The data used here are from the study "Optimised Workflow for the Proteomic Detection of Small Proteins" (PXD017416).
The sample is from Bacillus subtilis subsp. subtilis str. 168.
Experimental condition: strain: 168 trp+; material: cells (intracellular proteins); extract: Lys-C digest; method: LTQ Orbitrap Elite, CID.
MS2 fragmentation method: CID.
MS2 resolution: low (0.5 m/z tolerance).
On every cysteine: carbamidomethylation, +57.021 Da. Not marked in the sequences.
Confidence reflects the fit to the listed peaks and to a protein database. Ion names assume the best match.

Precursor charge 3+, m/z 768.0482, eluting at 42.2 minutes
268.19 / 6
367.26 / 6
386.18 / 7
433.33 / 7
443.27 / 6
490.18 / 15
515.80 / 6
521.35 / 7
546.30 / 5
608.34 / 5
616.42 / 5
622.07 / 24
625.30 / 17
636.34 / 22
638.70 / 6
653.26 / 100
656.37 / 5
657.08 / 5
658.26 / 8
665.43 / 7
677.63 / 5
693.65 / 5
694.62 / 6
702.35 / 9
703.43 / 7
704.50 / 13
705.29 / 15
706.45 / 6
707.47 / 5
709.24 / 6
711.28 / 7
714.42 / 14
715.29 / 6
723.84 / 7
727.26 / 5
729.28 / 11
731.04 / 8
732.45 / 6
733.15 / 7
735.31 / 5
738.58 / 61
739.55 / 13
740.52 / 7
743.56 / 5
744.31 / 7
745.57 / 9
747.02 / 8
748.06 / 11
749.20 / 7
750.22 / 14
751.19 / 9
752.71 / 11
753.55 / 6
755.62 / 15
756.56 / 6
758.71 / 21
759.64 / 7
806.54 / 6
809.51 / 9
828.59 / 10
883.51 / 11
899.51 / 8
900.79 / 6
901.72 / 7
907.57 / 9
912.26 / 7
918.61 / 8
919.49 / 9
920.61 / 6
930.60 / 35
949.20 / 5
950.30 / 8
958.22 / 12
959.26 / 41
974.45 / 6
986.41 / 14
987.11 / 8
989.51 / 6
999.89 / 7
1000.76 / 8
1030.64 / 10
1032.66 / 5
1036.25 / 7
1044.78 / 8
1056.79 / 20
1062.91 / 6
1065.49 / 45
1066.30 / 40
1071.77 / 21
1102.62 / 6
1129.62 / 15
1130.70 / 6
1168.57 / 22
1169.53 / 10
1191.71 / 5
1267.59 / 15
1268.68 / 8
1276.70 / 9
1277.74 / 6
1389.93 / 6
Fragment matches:
- y4, 386.18
- y5, 443.27
- y9, 899.51
- b6, 658.26
- b7, 729.28
- b8, 828.59
- b11, 1191.71
- b12(2+), 653.26
- b13(2+), 702.35
- b17(2+), 930.60
- b18(2+), 959.26
- b20(2+), 1071.77
Interpretation: TLEEGQAVSFEIVEGNRGPQAA (65%); else none of these (35%)